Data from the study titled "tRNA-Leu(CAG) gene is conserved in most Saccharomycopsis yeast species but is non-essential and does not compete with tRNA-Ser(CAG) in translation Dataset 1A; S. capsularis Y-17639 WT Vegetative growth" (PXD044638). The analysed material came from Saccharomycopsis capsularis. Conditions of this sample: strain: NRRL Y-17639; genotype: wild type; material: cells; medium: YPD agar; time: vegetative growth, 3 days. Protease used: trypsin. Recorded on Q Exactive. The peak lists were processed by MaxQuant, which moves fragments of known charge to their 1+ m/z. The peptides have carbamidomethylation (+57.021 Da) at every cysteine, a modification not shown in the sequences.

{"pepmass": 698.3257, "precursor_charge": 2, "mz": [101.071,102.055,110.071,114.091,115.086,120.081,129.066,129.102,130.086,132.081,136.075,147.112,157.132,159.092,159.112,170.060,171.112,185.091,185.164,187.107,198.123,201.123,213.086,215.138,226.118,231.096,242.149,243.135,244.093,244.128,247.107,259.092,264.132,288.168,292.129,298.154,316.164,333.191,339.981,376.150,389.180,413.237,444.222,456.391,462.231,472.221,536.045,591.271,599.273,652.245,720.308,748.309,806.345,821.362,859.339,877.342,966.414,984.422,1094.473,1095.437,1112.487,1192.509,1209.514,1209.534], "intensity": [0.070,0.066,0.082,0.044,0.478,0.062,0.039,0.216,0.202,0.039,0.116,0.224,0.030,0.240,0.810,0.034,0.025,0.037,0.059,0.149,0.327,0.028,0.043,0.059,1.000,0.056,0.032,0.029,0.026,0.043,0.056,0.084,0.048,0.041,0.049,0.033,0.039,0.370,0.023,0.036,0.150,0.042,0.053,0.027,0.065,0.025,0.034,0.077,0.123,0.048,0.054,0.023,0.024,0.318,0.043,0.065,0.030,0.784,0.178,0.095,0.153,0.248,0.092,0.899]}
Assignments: 101.07 -> imm. Q, 102.06 -> imm. E, 129.10 -> y1-H2O, 130.09 -> y1-NH3, 136.08 -> imm. Y, 147.11 -> y1, 159.09 -> imm. W, 159.11 -> a2, 187.11 -> b2, 198.12 -> int PQ-CO, 213.09 -> int TE-H2O, 226.12 -> int PQ, 231.10 -> int TE, 259.09 -> int EE, 264.13 -> int QY-CO, 292.13 -> int QY, 316.16 -> y2-NH3, 333.19 -> y2, 389.18 -> int PQY, 444.22 -> y3-H2O, 462.23 -> y3, 591.27 -> y4, 720.31 -> y5, 748.31 -> int PQYTEE, 821.36 -> y6, 966.41 -> y7-H2O, 984.42 -> y7, 1094.47 -> y8-H2O, 1095.44 -> y8-NH3, 1112.49 -> y8, 1192.51 -> y9-NH3, 1209.53 -> y9
Best hit: SVPQYTEEEWK
Match confidence: high
Runners-up: none
Elemental formula: C63H90N14O22
Calculated monoisotopic mass: 1394.6354 Da
Error: +1.0 ppm
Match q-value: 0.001
Precursor neutral mass: 1394.637 Da
Cleavage: one end was not made by the enzyme